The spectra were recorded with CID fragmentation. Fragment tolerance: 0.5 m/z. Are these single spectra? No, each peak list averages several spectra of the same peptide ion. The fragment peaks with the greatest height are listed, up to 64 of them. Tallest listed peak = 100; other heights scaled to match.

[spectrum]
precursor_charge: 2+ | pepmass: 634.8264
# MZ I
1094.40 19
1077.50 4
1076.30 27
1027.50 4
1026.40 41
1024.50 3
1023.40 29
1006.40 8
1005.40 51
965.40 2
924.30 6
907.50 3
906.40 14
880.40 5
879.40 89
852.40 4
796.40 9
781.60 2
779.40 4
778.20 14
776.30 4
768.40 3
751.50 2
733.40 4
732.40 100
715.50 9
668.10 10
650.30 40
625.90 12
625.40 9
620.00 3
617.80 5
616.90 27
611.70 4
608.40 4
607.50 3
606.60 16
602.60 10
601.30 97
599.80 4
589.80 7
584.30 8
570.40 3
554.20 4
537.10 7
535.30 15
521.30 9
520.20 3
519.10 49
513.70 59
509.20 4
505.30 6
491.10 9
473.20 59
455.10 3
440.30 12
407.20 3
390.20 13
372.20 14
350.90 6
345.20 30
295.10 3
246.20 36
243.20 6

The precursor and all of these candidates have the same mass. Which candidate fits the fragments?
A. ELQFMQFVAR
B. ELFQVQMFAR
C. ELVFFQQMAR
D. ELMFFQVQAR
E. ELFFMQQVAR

E, sequence ELFFMQQVAR.

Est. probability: 99%
Annotation: 732.40 y6, 601.30 y5, 879.40 y7, 473.20 y4, 513.70 y8^2+, 1005.40 b8-H2O, 519.10 b4-H2O, 1026.40 y8, 650.30 b5-H2O, 246.20 y2, 345.20 y3, 1023.40 b8, 1076.30 b9-H2O, 1094.40 b9, 906.40 b7-H2O, 372.20 b3-H2O, 778.20 b6-H2O, 390.20 b3, 625.90 precursor-H2O^2+, 440.30 y7^2+, 668.10 b5, 796.40 b6, 584.30 y5-NH3, 537.10 b4, 924.30 b7, 243.20 b2, 880.40 y7 M+1, 733.40 y6 M+1, 1027.50 y8 M+1, 509.20 a4, 520.20 b4-H2O M+1, 768.40 a6, 570.40 y9^2+, 1024.50 b8 M+1